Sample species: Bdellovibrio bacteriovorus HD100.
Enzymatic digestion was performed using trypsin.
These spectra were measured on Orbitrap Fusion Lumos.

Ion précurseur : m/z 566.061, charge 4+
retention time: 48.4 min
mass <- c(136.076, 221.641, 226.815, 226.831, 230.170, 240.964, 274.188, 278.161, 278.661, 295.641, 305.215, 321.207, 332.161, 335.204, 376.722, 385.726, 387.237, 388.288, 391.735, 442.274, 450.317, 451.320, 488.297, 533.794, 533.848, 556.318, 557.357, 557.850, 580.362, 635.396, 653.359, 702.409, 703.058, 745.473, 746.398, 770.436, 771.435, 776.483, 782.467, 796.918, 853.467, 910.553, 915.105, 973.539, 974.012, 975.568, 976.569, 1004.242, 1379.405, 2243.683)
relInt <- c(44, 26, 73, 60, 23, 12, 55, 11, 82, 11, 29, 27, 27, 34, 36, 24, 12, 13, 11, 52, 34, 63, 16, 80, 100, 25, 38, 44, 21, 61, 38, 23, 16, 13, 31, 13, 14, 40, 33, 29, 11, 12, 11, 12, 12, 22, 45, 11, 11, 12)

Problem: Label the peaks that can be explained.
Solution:
274.188 → y(2)
488.297 → y(6)(2+)
653.359 → y(9)(2+)
746.398 → y(10)(2+)
796.918 → y(11)(2+)
853.467 → y(12)(2+)
442.274 → b(1)
221.641 → b(1)(2+)
556.318 → b(2)
278.661 → b(2)(2+)
335.204 → b(3)(2+)
385.726 → b(4)(2+)
376.722 → b(4)-H2O(2+)
702.409 → internal-PGK(tmtpro)D
305.215 → cleaved tag

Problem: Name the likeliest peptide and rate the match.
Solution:
#1 (tmtpro)-HNLTWSDQPGK(tmtpro)DVR (99%)

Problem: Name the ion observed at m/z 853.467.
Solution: Identity of m/z 853.467: y(12)(2+) - the last 12 residues (LTWSDQPGKDVR), charge 2+.

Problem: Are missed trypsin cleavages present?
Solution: Yes: after K11 (1 in all).

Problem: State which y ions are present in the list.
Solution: y2, y6, y9, y10, y11 and y12.

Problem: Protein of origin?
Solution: Putative solute-binding periplasmic protein of ABC transport (ssuA, Q6MJM3), residues 164 to 177.